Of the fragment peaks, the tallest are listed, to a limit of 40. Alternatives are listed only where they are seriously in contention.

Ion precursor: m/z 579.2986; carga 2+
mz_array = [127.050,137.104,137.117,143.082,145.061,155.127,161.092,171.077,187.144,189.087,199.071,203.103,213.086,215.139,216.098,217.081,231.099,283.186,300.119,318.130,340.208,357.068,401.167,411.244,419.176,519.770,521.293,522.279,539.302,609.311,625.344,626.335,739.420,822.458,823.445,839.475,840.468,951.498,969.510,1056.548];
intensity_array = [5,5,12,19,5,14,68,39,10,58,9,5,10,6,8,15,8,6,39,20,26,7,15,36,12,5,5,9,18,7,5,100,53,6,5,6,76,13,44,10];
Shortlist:
- TSETLSQAGQK[Label:13C(6)15N(2)], probability 99%
Chemical formula: C40[13C]6H80N12[15N]2O20
Calculated mass: 1156.5815 Da
Explained intensity: 93%
Backbone bonds with an ion: 10 of 10
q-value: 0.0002
Taxon: Homo sapiens
Precursor neutral mass: 1156.583 Da
Interpreted peaks:
| m/z | ion |
|---|---|
| 155.127 | y1 |
| 283.186 | y2 |
| 340.208 | y3 |
| 411.244 | y4 |
| 539.302 | y5 |
| 626.335 | y6 |
| 739.420 | y7 |
| 840.468 | y8 |
| 969.510 | y9 |
| 1056.548 | y10 |
| 189.087 | b2 |
| 318.130 | b3 |
| 419.176 | b4 |
| 137.117 | y1-H2O |
| 522.279 | y5-NH3 |
| 609.311 | y6-NH3 |
| 822.458 | y8-H2O |
| 823.445 | y8-NH3 |
| 951.498 | y9-H2O |
| 519.770 | y10-H2O++ |
| 171.077 | b2-H2O |
| 300.119 | b3-H2O |
| 401.167 | b4-H2O |
| 161.092 | a2 |
| 187.144 | int(TL-CO) |
| 199.071 | int(SE-H2O) |
| 203.103 | int(ET-CO) |
| 213.086 | int(ET-H2O) |
| 215.139 | int(TL) |
| 216.098 | int(SQ) |
| 217.081 | int(SE) |
| 231.099 | int(ET) |

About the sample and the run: The analysed material came from Homo sapiens. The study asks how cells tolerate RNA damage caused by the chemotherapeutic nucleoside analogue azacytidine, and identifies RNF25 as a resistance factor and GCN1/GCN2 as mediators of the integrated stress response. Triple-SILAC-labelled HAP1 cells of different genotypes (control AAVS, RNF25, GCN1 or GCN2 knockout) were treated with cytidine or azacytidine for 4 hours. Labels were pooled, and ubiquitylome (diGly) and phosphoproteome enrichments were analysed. Sample details: strain: HAP1; material: cells; dose: 5 µM; time: 4 hours; extract: diGly (ubiquitin remnant) peptide enrichment. Protease: trypsin. Spectra from Q Exactive Plus, fragmentation method HCD.